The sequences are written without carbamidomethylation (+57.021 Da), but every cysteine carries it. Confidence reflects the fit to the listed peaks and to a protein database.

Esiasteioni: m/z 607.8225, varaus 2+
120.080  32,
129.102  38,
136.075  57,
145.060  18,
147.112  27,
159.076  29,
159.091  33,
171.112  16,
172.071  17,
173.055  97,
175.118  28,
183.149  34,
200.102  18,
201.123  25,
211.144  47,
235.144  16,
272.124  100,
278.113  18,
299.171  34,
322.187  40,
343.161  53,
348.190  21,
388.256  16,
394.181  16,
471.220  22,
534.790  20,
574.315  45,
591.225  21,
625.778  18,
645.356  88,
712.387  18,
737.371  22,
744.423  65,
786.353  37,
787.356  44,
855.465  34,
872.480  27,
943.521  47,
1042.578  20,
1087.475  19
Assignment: (carb)-EVAQVAGELQK
Conf.: 0.90
Modified residues: carbamylation on the N-terminus
Chemical formula: C51H87N15O19
Mass error: +0.1 ppm
Backbone bonds with an ion: 8 of 10
Measured neutral mass: 1213.630 Da
Order not fixed by the main ion series: G7-E8, L9-Q10
Peaks accounted for: y1-H2O (129.10) | a1 (145.06) | y1 (147.11) | internal-VA (171.11) | b1 (173.06) | internal-AQ (200.10) | b2 (272.12) | internal-VAQ (299.17) | b3 (343.16) | y3 (388.26) | b4 (471.22) | y5 (574.32) | y6 (645.36) | y7 (744.42) | y8-NH3 (855.47) | y8 (872.48) | y9 (943.52) | y10 (1042.58)

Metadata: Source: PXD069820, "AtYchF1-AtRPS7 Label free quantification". The sample analysed here came from Arabidopsis thaliana. Conditions of this sample: material: whole seedlings; time: 11 days old. Digestion enzyme: trypsin. The peptide ions were fragmented by HCD; the mass spectrometer was Orbitrap Fusion Lumos.